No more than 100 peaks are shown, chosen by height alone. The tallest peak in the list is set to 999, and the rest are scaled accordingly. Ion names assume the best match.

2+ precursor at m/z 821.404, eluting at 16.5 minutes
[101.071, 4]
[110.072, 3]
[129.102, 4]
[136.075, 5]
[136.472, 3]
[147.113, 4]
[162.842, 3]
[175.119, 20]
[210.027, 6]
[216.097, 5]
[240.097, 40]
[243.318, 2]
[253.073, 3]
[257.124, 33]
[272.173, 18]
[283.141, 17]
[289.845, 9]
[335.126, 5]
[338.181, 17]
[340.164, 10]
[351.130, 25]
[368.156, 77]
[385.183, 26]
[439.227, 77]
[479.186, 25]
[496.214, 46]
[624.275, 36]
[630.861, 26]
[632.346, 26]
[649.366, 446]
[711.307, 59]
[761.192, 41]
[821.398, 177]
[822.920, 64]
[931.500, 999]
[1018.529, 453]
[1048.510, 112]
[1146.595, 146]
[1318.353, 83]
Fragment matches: {"101.071": "imm Q", "136.075": "imm Y", "175.119": "y1", "216.097": "internal QS", "240.097": "b2", "257.124": "internal QQ", "283.141": "internal PGQ", "338.181": "y2", "340.164": "a3", "351.130": "b3-17", "368.156": "b3", "385.183": "internal QQQ", "439.227": "y3", "479.186": "b4-17", "496.214": "b4", "624.275": "b5", "632.346": "y5-17", "649.366": "y5", "711.307": "b6", "821.398": "parent(2+)", "931.500": "y8", "1018.529": "y9", "1146.595": "y10"}
Leading candidate: [Gln->pyro-Glu]-QQQQQSPGQPITYR, very strong, 99%
Intensity explained: 88%
Backbone bonds with an ion: 9 of 13
Source protein: Peptidase C14 caspase domain-containing protein (CHLRE_03g184700v5, A8IRH4)
Order taken from the database: Q1-Q2, P7-Q9, P10-I11

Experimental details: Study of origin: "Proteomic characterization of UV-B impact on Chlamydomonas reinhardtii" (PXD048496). Species of origin: Chlamydomonas reinhardtii. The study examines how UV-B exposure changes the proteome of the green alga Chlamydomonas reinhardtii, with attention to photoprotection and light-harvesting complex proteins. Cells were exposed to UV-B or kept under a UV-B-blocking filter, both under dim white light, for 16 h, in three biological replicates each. Conditions of this sample: material: cells, membrane-enriched pellet; treatment: UV-B; time: 16 h; medium: High Salt Medium. Proteolysis: trypsin. Instrument for these spectra: Q Exactive HF.